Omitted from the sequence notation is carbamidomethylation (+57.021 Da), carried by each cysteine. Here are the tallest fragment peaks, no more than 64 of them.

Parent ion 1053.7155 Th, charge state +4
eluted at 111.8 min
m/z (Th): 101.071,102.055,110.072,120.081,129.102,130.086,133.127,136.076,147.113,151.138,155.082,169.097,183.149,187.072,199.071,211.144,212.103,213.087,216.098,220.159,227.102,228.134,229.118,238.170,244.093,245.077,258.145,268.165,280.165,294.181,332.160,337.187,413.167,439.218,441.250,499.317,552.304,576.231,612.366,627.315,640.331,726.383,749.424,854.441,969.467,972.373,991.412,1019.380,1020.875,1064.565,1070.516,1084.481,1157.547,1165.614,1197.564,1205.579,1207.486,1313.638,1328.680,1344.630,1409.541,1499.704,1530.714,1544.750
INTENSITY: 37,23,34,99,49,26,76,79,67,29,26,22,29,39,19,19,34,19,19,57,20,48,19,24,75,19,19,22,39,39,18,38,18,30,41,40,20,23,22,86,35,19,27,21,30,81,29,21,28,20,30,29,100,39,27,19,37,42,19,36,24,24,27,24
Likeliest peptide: DYGPRTDADSESDNSDNN[+0.9840]TIFVQGLGEGVSTDQVGEFFK, 30%; or DYGPRTDADSESDNSDN[+0.9840]NTIFVQGLGEGVSTDQVGEFFK, 25%; or DYGPRTDADSESDN[+0.9840]SDNNTIFVQGLGEGVSTDQVGEFFK, 20%; or DYGPRTDADSESDNSDNNTIFVQ[+0.9840]GLGEGVSTDQVGEFFK, 15%
Species: Homo sapiens
Precursor neutral mass: 4210.833 Da
Fragment assignments for the leading candidate: 147.113 (y_1), 294.181 (y_2), 441.250 (y_3), 627.315 (y_5), 726.383 (y_6), 854.441 (y_7), 969.467 (y_8), 1070.516 (y_9), 1157.547 (y_10), 1313.638 (y_12), 1499.704 (y_14), 991.412 (b_9), 1207.486 (b_11), 1409.541 (b_13), 129.102 (y_1-H2O), 130.086 (y_1-NH3), 1019.380 (b_19-H2O(2+)), 228.134 (internal-GLG), 244.093 (internal-GEG), 101.071 (imm. Q), 102.055 (imm. E), 120.081 (imm. F), 136.076 (imm. Y)

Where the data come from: The material is from Homo sapiens. Sample conditions: material: T lymphocyte nuclei; extract: TiO2 phosphopeptide enrichment; silac mix: resting vs IL-2 stimulated 5 min. Digested with trypsin. Fragmented using HCD.